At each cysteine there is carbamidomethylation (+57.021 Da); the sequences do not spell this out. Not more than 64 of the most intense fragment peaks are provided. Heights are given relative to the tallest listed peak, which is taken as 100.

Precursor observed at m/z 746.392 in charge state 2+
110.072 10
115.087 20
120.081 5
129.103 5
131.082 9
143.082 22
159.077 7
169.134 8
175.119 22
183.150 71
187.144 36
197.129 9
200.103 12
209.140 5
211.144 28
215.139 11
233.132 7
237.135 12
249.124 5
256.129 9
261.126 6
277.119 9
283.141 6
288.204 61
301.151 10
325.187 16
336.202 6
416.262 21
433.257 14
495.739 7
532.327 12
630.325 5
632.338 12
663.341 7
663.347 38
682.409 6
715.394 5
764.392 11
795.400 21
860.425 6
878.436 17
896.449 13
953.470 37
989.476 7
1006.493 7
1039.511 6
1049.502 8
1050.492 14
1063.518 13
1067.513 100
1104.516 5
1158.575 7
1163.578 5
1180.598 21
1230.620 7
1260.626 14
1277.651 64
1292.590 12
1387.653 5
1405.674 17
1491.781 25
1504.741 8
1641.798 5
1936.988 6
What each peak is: 175.119 is y1 | 416.262 is y3 | 632.338 is y5 | 795.400 is y6 | 896.449 is y7 | 953.470 is y8 | 1067.513 is y9 | 1180.598 is y10 | 1277.651 is y11 | 215.139 is b2 | 878.436 is y7-H2O | 1049.502 is y9-H2O | 1050.492 is y9-NH3 | 1163.578 is y10-NH3 | 1260.626 is y11-NH3 | 630.325 is y11-H2O++ | 197.129 is b2-H2O | 187.144 is a2 | 1491.781 is precursor | 131.082 is int GT-CO | 159.077 is int GT | 183.150 is int LP-CO | 211.144 is int LP | 325.187 is int PIN
Matches:
  TLPINGTYTDLQR - almost certain, 99%
Chemical formula: C65H106N18O22
Monoisotopic mass: 1490.7729 Da
From protein: Xaa-Pro aminopeptidase (pepPI, A0ABY3Z1R9)
Location: 320-332
Measured neutral mass: 1490.769 Da
Order not fixed by the main ion series: T1-L2, T9-D10, L11-Q12

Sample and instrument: This one is from Streptomyces rimosus subsp. rimosus. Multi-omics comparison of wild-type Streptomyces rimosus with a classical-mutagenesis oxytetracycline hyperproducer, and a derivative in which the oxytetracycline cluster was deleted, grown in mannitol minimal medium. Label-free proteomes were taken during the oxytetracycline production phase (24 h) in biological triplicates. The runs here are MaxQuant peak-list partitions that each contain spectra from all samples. Digestion of the proteins employed trypsin. The instrument was Q Exactive HF. Peaks come from MaxQuant's processed lists, in which most multiply charged fragments are given as 1+.